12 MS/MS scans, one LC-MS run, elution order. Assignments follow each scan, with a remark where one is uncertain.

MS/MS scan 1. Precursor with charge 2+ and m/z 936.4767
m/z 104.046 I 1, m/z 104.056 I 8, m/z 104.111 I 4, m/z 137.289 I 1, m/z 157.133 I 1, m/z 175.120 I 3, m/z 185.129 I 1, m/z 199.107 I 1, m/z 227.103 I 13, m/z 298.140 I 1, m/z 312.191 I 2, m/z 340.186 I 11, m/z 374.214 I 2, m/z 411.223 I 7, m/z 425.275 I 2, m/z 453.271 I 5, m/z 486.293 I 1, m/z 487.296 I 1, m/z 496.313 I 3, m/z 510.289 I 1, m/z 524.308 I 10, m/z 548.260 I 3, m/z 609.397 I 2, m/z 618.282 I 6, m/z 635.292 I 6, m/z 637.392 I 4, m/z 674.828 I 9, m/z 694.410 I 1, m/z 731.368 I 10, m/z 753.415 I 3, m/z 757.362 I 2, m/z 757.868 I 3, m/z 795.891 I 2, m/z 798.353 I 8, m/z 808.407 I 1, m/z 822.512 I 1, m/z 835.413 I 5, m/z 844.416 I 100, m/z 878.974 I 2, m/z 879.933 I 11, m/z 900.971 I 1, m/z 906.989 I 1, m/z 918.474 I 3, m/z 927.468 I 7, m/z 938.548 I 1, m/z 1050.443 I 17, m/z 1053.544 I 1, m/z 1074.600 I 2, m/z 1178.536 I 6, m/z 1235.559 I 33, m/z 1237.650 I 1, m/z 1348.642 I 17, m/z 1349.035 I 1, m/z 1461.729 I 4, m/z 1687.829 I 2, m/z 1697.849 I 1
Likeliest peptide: LAPEILGKDHYSC[+71.0371]AQR
Reliability: 90%
Close rivals: n/a
Marked peaks:
ion	m/z
a_2	157.133
y_1	175.120
b_2	185.129
internal PE-CO	199.107
internal PE	227.103
internal APE	298.140
internal PEI	340.186
y_3	374.214
b_4	411.223
internal PEIL	453.271
a_5	496.313
internal PEILG	510.289
b_5	524.308
y_4	548.260
a_6	609.397
y_10 2+	618.282
y_5	635.292
b_6	637.392
y_11 2+	674.828
b_7	694.410
y_12 2+	731.368
y_13 2+	795.891
y_6	798.353
b_8	822.512
y_14-H2O 2+	835.413
y_14 2+	844.416
y_15 2+	879.933
prec-H2O 2+	927.468
y_8	1050.443
b_10	1074.600
y_9	1178.536
y_10	1235.559
b_11	1237.650
y_11	1348.642
y_12	1461.729
y_14	1687.829
b_15	1697.849

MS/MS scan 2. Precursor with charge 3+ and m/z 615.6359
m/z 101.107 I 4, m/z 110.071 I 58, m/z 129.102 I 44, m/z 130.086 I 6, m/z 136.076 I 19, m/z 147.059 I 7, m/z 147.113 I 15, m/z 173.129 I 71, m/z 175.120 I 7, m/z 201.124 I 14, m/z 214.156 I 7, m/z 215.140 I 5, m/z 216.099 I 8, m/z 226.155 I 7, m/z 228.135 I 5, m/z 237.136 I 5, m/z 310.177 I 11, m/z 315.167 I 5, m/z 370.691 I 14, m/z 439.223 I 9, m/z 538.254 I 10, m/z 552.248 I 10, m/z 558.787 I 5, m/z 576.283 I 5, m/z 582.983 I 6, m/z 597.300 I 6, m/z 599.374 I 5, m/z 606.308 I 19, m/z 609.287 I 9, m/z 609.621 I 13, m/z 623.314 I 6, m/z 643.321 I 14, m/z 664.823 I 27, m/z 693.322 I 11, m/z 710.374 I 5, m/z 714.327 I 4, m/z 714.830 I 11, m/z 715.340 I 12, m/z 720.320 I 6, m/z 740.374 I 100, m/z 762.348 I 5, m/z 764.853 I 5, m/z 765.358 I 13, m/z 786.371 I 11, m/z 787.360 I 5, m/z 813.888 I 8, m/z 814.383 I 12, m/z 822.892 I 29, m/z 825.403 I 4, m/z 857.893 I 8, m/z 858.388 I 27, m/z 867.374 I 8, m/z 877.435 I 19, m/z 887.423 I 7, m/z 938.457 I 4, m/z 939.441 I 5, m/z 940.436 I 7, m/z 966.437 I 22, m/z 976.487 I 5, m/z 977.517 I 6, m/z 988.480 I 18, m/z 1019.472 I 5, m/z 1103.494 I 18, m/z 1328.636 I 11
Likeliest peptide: KGETGGYC[+71.0371]VHPGFTYR with an M+2 precursor
Reliability: 90%
Close rivals: n/a
Marked peaks:
ion	m/z
a_1	101.107
imm H	110.071
imm Y	136.076
y_1	175.120
internal TGG	216.099
internal VH	237.136
b_3	315.167
y_6 2+	370.691
y_3	439.223
b_10 2+	552.248
prec-NH3 3+	609.287
prec-NH3 3+ isotope	609.621
y_5	643.321
b_7	693.322
y_12 2+	714.327
y_12 2+ isotope	714.830
y_6	740.374
y_13 2+	764.853
y_13 2+ isotope	765.358
y_15 2+	857.893
y_15 2+ isotope	858.388
b_8	867.374
y_7	877.435
b_9	966.437
y_8	976.487
b_10	1103.494

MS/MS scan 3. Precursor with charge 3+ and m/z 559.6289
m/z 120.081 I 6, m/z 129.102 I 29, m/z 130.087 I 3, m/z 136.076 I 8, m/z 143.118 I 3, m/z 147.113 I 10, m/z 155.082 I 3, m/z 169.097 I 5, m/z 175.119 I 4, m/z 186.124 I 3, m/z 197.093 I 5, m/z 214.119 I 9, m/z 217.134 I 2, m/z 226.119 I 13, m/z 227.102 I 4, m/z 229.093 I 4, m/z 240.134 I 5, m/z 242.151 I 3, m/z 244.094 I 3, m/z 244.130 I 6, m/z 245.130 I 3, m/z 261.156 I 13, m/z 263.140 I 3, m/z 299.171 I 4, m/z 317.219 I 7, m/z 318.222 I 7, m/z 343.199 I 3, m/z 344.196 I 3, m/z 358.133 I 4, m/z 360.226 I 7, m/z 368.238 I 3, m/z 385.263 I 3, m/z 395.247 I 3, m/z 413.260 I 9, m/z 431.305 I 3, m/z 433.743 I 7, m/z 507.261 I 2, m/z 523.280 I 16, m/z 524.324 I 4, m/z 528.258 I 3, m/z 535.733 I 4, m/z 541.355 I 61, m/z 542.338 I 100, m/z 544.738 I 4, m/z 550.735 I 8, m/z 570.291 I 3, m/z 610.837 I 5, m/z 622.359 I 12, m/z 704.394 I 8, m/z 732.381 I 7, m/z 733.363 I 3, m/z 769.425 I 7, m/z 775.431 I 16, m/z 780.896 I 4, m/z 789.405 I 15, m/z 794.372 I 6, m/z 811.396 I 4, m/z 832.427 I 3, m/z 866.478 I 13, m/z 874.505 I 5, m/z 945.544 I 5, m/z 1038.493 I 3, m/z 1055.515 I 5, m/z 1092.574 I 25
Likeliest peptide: VNNEKPEPFVYVNK
Reliability: 99%
Close rivals: n/a
Modifications: none; Chemical formula: C77H117N19O23; Calculated mass: 1675.8570 Da; Bond coverage: 10 of 13
Marked peaks:
ion	m/z
imm F	120.081
y_1-H2O	129.102
y_1-NH3	130.087
imm Y	136.076
y_1	147.113
a_2	186.124
b_2-NH3	197.093
b_2	214.119
y_2-NH3	244.130
y_2	261.156
y_3-NH3	343.199
internal PFV	344.196
y_3	360.226
y_7 2+	433.743
internal PFVY	507.261
b_9 2+	528.258
internal PEPFV	570.291
y_10 2+	610.837
y_5	622.359
y_12 2+	732.381
y_6	769.425
y_13-NH3 2+	780.896
y_13 2+	789.405
b_7-NH3	794.372
b_7	811.396
y_7	866.478
b_9-NH3	1038.493
b_9	1055.515
y_9	1092.574

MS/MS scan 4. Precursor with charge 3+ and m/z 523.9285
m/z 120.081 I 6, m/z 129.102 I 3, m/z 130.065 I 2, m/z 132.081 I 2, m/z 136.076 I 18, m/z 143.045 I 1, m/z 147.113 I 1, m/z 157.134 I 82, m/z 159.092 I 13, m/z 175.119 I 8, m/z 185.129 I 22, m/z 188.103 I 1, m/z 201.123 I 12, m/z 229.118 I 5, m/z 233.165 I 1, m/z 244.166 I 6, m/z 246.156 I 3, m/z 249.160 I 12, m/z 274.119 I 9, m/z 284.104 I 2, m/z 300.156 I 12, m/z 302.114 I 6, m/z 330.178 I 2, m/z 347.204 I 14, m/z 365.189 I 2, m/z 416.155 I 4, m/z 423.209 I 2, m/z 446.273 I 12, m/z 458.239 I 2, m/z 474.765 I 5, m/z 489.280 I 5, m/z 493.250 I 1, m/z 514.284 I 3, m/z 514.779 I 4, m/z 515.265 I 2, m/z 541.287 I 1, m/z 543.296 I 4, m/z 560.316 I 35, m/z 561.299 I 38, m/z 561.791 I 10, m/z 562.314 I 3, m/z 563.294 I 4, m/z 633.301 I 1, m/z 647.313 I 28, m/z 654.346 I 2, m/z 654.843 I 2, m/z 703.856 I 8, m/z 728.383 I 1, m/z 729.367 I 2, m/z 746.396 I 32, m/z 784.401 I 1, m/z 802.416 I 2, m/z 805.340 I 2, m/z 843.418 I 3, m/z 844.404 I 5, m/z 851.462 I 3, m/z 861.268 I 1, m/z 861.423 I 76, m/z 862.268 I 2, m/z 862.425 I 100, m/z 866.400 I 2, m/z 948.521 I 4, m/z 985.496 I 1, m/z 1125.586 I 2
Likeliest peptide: YIGDVRDFDSINR
Reliability: 90%
Close rivals: n/a
Modifications: none; Chemical formula: C68H104N20O23; Calculated mass: 1568.7583 Da; Bond coverage: 5 of 12
Marked peaks:
ion	m/z
imm F	120.081
imm Y	136.076
y_1	175.119
a_2	249.160
y_4	489.280
y_11 2+	647.313
y_12 2+	703.856
y_7	866.400

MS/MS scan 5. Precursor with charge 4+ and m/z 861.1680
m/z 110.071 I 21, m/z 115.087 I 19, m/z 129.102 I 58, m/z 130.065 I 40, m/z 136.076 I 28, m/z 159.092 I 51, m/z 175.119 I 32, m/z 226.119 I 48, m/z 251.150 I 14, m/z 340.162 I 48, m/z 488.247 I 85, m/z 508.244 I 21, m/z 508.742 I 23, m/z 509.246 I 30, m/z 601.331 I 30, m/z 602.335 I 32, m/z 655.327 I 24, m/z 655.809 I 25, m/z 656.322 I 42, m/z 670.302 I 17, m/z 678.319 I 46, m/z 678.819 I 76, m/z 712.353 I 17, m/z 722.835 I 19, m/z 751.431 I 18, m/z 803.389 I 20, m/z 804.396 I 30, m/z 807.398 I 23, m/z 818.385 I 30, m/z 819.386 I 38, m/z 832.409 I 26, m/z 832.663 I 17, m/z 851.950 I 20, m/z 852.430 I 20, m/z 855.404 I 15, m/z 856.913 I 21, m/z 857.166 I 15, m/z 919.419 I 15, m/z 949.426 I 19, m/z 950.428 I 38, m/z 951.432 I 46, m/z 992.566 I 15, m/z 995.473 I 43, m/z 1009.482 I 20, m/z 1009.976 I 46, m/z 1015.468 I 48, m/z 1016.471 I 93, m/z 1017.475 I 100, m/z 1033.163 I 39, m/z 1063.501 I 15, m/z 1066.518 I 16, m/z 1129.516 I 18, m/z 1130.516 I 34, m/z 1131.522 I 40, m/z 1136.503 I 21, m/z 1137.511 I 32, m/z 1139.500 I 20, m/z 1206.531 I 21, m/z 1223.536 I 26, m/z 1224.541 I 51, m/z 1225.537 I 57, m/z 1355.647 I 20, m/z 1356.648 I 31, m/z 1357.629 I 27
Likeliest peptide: unassigned

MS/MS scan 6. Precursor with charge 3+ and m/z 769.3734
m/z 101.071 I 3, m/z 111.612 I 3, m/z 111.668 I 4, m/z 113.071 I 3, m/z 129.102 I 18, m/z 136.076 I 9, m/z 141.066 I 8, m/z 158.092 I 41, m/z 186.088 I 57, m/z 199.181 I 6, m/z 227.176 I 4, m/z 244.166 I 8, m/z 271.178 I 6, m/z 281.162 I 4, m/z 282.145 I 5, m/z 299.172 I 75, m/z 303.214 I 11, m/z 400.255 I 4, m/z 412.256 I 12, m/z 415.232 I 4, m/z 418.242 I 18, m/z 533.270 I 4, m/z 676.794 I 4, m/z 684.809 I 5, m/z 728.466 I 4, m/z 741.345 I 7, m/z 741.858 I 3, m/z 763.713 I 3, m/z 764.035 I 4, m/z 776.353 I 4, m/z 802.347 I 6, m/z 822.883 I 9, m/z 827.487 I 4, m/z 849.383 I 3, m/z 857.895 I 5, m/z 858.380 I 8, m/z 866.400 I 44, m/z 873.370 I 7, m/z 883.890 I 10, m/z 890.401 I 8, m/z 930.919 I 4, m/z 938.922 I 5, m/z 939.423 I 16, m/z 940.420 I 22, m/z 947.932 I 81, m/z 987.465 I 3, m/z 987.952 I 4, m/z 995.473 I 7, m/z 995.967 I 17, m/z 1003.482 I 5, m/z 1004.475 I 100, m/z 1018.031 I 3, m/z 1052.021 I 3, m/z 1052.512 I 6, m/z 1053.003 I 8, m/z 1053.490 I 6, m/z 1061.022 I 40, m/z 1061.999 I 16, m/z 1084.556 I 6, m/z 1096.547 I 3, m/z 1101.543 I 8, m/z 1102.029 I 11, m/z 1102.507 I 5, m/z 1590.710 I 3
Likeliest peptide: not identified

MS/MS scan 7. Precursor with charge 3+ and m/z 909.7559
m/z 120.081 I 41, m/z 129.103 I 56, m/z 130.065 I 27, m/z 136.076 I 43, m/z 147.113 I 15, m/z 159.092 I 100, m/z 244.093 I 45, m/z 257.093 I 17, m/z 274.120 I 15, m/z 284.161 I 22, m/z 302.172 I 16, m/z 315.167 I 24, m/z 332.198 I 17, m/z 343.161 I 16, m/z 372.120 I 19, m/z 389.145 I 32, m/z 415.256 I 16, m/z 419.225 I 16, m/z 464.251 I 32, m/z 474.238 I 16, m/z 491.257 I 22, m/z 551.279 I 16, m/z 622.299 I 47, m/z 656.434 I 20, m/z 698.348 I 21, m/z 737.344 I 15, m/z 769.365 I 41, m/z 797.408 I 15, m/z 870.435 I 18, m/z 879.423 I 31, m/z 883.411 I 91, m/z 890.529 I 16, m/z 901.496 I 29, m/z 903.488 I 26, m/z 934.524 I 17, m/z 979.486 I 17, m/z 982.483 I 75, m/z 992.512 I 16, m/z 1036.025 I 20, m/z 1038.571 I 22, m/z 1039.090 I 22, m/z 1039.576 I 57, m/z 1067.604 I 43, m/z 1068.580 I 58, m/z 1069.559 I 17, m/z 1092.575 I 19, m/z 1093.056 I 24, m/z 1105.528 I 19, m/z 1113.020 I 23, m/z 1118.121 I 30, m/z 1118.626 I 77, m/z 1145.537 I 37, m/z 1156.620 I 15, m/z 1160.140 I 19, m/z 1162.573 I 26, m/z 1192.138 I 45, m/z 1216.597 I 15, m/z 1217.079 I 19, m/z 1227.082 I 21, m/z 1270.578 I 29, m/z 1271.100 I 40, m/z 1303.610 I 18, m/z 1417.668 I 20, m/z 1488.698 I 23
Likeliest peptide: WSDIDANWHLANSAYVNFMSQTR with an M+1 precursor
Reliability: 99%
Close rivals: n/a
Modifications: none; Chemical formula: C121H172N34O37S; Calculated mass: 2725.2343 Da; Bond coverage: 14 of 22
Marked peaks:
ion	m/z
imm F	120.081
imm Y	136.076
imm W	159.092
b_2	274.120
b_3	389.145
y_4-NH3	474.238
y_4	491.257
y_5	622.299
y_6	769.365
y_7	883.411
y_8	982.483
y_19 2+	1113.020
y_9	1145.537
y_10	1216.597
y_21 2+	1227.082
y_22 2+	1270.578
y_11	1303.610
y_12	1417.668
y_13	1488.698

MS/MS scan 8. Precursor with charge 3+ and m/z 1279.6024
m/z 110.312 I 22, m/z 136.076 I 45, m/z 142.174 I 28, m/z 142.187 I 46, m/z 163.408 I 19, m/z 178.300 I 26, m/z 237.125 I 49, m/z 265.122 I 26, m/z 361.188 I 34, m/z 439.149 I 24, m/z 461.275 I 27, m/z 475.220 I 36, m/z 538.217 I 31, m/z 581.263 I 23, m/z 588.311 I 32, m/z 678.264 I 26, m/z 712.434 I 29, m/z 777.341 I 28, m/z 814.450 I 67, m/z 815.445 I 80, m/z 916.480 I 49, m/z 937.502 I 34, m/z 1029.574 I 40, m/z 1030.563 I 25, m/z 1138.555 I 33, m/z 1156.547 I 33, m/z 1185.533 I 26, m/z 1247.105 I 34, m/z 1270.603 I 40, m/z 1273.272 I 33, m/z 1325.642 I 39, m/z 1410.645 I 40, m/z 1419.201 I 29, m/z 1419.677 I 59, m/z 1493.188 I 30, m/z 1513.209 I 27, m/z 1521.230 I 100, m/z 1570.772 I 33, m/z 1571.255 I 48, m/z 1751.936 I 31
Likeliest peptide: YTGTDGTVGFTSYWNGNKEVGEGEQEITNIINGER with an M+1 precursor
Reliability: 70%
Close rivals: YTGTDGTVGFTSYWN[+0.9840]GNKEVGEGEQEITNIINGER (confidence 15%)
Marked peaks for the leading candidate:
ion	m/z
imm Y	136.076
a_2	237.125
b_2	265.122
y_3	361.188
y_4	475.220
b_5	538.217
y_5	588.311
b_7-H2O	678.264
b_8-H2O	777.341
y_7	815.445
y_8	916.480
y_9	1029.574
prec-H2O 3+	1273.272
y_25-NH3 2+	1410.645
y_25 2+	1419.201
y_27 2+	1521.230
y_28 2+	1570.772

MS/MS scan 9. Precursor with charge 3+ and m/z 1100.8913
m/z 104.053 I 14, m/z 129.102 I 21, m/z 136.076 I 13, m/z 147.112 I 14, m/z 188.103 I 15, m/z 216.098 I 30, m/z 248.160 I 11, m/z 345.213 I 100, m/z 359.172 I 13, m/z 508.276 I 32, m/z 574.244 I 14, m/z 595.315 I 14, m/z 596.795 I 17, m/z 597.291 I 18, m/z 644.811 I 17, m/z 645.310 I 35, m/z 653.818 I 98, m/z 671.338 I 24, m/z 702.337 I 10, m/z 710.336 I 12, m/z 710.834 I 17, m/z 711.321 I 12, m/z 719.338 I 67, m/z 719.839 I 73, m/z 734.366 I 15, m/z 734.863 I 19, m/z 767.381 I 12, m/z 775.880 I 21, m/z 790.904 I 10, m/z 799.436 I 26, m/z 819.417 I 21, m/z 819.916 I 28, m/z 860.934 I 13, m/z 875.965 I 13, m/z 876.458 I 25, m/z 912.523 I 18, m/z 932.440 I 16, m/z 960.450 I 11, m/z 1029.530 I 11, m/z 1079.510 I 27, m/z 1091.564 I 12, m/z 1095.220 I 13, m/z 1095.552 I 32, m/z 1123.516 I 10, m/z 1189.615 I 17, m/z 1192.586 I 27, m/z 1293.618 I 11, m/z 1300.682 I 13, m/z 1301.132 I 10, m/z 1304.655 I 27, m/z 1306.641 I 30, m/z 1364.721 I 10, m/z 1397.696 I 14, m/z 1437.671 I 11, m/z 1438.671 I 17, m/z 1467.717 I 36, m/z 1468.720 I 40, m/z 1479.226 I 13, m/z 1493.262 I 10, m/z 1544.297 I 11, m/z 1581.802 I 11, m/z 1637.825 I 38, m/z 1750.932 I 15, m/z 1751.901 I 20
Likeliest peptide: NTSGAE[+14.0157]KTEFINMLLGLYDNYIKYYPTK
Reliability: 70%
Close rivals: NTSGAEK[+14.0157]TEFINMLLGLYDNYIKYYPTK (confidence 10%)
Marked peaks for the leading candidate:
ion	m/z
imm M	104.053
y_1-H2O	129.102
imm Y	136.076
y_1	147.112
a_2	188.103
b_2	216.098
y_2	248.160
y_3	345.213
internal INM	359.172
y_4	508.276
b_6	574.244
y_9 2+	595.315
b_11 2+	596.795
b_11 2+ isotope	597.291
b_12-H2O 2+	644.811
b_12-NH3 2+	645.310
b_12 2+	653.818
y_5	671.338
b_7	702.337
b_13-H2O 2+	710.336
b_13-NH3 2+	710.834
b_13 2+	719.338
b_13 2+ isotope	719.839
y_11 2+	734.366
y_11 2+ isotope	734.863
b_14 2+	775.880
y_12 2+	790.904
y_6	799.436
y_13 2+	819.417
y_13 2+ isotope	819.916
b_16 2+	860.934
y_14 2+	875.965
y_7	912.523
b_9	932.440
b_10	1079.510
prec-NH3 3+	1095.220
prec-NH3 3+ isotope	1095.552
y_9	1189.615
b_11	1192.586
y_10	1304.655
b_12	1306.641
b_13	1437.671
b_13 isotope	1438.671
y_11	1467.717
y_11 isotope	1468.720
y_13	1637.825
y_14	1750.932

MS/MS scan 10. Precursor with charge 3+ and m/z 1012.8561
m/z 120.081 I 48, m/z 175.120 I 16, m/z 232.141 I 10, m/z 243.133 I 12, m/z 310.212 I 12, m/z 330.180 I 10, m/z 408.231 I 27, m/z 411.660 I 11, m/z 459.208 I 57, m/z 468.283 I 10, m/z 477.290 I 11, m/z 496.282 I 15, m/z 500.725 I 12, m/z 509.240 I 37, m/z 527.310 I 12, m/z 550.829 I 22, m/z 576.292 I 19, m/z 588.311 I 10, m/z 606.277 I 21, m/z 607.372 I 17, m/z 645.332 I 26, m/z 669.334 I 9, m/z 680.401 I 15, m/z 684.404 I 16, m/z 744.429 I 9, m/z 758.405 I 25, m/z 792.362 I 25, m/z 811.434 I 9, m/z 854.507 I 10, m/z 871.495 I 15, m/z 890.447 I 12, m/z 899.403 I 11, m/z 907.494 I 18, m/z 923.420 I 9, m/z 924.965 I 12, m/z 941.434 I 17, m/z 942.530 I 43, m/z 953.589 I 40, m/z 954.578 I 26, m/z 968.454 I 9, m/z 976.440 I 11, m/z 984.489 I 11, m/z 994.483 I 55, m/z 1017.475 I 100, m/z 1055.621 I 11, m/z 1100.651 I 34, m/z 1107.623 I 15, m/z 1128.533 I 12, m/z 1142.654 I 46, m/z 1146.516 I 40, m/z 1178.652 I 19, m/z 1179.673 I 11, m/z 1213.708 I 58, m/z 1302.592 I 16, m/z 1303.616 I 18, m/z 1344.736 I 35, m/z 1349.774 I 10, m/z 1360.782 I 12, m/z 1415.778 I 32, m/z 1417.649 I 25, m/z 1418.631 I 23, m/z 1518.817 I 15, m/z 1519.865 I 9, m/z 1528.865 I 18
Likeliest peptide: SLRVLDGLVFLFSAVDGVEPQSETNWR with an M+2 precursor
Reliability: 90%
Close rivals: n/a
Modifications: none; Chemical formula: C137H212N36O42; Calculated mass: 3033.5560 Da; Bond coverage: 13 of 26
Marked peaks:
ion	m/z
imm F	120.081
y_1	175.120
internal FLF	408.231
b_9-H2O 2+	468.283
b_9 2+	477.290
y_8-NH3 2+	500.725
y_8 2+	509.240
b_10 2+	550.829
y_4	576.292
b_11 2+	607.372
b_6	684.404
y_6	792.362
b_8	854.507
b_9	953.589
y_8	1017.475
b_10	1100.651
y_9	1146.516
b_11	1213.708
y_11	1302.592
b_12	1360.782
y_12	1417.649

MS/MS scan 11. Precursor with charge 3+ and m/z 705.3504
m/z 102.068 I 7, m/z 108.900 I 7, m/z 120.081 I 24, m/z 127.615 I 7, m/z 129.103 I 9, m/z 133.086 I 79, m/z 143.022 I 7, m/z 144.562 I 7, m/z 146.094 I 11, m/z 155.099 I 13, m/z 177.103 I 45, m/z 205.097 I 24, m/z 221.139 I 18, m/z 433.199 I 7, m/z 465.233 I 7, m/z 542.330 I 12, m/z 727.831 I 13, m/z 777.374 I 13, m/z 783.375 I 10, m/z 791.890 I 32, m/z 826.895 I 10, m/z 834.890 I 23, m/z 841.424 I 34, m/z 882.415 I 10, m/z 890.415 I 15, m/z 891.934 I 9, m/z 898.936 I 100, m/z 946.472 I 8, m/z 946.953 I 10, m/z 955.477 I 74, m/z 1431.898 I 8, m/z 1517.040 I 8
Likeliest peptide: GFLDVGDMLISLAAMPIANK and a calcium ion in place of two protons (+37.947 Da), position not fixed by the fragments
Reliability: 35%
Close rivals: n/a
Marked peaks:
ion	m/z
imm F	120.081
y_1-H2O	129.103
a_2	177.103
b_2	205.097
y_5	542.330
y_15-NH3 2+	783.375
y_15 2+	791.890
y_16 2+	841.424
y_17-NH3 2+	890.415
y_17 2+	898.936
y_18-H2O 2+	946.472
y_18 2+	955.477

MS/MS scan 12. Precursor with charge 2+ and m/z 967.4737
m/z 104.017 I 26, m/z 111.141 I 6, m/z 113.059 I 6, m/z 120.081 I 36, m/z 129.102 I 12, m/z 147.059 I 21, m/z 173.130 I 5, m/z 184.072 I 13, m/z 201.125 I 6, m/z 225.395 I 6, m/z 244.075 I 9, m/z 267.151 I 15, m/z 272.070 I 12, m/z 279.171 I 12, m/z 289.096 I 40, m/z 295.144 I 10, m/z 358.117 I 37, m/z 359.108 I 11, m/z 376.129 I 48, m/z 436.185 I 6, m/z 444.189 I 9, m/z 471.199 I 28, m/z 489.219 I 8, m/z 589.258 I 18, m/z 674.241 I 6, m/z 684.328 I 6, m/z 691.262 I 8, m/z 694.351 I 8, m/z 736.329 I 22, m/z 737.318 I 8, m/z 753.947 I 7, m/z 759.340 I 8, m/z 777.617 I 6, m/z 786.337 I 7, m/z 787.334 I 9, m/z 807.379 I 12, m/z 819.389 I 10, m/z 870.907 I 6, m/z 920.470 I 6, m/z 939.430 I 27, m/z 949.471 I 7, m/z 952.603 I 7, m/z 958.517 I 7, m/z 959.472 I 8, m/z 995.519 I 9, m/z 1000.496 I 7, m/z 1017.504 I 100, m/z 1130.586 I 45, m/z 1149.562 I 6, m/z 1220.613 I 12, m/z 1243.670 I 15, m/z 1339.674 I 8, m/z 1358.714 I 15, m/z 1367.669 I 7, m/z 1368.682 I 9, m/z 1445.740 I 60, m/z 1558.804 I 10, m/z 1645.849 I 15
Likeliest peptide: no reliable match

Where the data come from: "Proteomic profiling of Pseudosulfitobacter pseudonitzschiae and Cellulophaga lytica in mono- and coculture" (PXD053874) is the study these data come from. Organisms in this study: Cellulophaga lytica and Pseudosulfitobacter pseudonitzschiae. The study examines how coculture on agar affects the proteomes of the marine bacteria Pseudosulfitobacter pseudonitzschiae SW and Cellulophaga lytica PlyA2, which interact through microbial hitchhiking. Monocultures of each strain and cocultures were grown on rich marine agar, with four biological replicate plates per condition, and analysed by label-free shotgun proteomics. Sample conditions: material: cells from agar colonies; medium: RMAR agar (1.2% agar). The enzyme used for digestion was trypsin. For these measurements the instrument was Orbitrap Exploris 480 and fragmentation was done by HCD.